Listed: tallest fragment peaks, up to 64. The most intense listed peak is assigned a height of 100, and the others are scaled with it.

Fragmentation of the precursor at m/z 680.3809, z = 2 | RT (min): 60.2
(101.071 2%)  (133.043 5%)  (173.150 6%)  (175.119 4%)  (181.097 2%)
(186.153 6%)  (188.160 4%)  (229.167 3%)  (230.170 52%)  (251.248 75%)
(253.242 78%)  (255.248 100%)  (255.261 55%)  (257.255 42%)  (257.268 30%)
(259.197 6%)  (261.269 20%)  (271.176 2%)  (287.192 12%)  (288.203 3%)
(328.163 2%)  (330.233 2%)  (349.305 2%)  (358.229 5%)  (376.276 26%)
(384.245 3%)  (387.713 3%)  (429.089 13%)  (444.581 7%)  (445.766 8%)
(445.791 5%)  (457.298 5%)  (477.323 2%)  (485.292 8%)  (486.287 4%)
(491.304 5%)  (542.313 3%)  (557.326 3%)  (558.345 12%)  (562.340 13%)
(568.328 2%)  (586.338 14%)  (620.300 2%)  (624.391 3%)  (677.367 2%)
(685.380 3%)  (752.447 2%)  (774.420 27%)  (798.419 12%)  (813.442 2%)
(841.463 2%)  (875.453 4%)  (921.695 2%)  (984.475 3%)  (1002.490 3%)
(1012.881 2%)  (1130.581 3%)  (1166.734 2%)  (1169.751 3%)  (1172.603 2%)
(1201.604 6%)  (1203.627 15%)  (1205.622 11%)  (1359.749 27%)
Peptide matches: {"[TMT6plex]-GPTTPDADK[TMT6plex]": "99%"}
Modified residues: a TMT 6/10/11-plex tag on the N-terminus and a TMT 6/10/11-plex tag on K9 | Formula: C53[13C]8H100N12[15N]2O20 | Theoretical neutral mass: 1358.7447 Da | Mass error: +1.8 ppm | Explained intensity: 29% | Bonds covered: 8 of 8 | From protein: Glutamate dehydrogenase (A0A3Q2DEG7) | Termini: one end was not made by the enzyme | Order not fixed by the main ion series: none
Assigned peaks: 376.276 = y1, 491.304 = y2, 562.340 = y3, 677.367 = y4, 774.420 = y5, 387.713 = y5++, 287.192 = b1, 384.245 = b2, 485.292 = b3, 586.338 = b4, 798.419 = b6, 984.475 = b8, 568.328 = b4-H2O, 259.197 = a1, 457.298 = a3, 558.345 = a4, 1359.749 = precursor, 230.170 = whole tag

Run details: The sample was taken from Cyprinodon variegatus. The peptides result from digestion with trypsin. Data acquired on LTQ Orbitrap Elite.